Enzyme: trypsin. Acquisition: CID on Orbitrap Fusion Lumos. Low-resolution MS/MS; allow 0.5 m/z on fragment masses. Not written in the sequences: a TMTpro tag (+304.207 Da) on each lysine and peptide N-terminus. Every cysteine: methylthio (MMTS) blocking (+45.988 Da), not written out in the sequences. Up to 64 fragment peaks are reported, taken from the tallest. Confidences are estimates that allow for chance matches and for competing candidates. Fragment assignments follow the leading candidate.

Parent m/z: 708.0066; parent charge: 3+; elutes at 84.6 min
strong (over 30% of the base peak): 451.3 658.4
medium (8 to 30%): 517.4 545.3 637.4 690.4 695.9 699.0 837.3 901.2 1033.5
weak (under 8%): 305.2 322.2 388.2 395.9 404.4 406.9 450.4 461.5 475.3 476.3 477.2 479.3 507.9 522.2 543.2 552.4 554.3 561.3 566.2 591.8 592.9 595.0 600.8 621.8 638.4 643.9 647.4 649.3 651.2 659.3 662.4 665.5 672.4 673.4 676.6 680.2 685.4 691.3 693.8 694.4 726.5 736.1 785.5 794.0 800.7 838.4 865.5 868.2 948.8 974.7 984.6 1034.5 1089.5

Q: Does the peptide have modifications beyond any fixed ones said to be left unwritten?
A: Nope.

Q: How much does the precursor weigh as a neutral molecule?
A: The value is 2120.998 Da, the product of (m/z − 1.00728) and 3.

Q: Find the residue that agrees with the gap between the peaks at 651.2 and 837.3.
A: Spacing 186.1 -> tryptophan (W), residue mass 186.1.

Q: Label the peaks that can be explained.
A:
322.2: y2
522.2: y4
651.2: y5
837.3: y6
1033.5: y8
517.4: y8++
591.8: y9++
699.0: y11++
475.3: b2
1089.5: b7
545.3: b7++
901.2: b13++
690.4: y11-H2O++
838.4: y6 iso1
1034.5: y8 iso1

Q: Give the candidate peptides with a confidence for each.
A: AVYSTNCPVWEEAFR
Certainty: 99%

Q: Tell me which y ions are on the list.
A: y2, y4, y5, y6, y8, y9 and y11.